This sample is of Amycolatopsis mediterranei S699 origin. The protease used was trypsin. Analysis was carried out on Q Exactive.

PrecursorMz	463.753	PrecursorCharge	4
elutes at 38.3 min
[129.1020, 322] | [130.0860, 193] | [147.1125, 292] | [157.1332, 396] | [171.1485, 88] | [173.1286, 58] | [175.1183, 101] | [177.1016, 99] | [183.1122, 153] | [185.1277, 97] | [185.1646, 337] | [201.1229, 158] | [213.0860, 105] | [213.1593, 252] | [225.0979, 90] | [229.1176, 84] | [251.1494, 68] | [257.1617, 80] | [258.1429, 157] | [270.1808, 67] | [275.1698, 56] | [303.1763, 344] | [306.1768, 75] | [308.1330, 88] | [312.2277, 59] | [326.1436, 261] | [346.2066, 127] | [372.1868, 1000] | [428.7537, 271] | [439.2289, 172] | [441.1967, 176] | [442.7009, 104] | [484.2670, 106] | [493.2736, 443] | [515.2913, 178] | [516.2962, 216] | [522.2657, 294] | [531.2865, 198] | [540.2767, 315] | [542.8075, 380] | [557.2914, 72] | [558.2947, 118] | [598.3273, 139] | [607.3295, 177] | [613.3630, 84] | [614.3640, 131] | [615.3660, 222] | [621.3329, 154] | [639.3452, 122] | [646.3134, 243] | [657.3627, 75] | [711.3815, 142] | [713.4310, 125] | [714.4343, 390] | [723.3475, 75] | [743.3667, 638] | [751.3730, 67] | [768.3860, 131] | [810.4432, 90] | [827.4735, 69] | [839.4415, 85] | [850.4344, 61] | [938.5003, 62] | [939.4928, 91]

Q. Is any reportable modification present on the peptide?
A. None.

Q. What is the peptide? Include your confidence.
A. TSHITVEVESRPAVAQK (confidence 99%)

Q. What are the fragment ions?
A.
129.1020,y(1)-H2O
130.0860,y(1)-NH3
147.1125,y(1)
257.1617,y(7)³⁺
258.1429,y(2)-NH3
275.1698,y(2)
308.1330,b(3)-H2O
326.1436,b(3)
346.2066,y(3)
428.7537,y(8)²⁺
439.2289,b(4)
484.2670,y(9)-H2O²⁺
493.2736,y(9)²⁺
522.2657,b(5)-H2O
540.2767,b(5)
542.8075,y(10)²⁺
598.3273,y(11)-H2O²⁺
607.3295,y(11)²⁺
613.3630,y(6)
621.3329,b(6)-H2O
639.3452,b(6)
768.3860,b(7)

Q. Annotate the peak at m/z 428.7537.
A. Peak m/z 428.7537 -> y(8)²⁺: the last 8 residues (SRPAVAQK), charge 2+.

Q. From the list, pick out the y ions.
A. y1, y2, y3, y6, y7, y8, y9, y10 and y11.

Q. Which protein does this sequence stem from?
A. Large ribosomal subunit protein uL22 (rplV, A0A9R0U636), residues 113 to 129.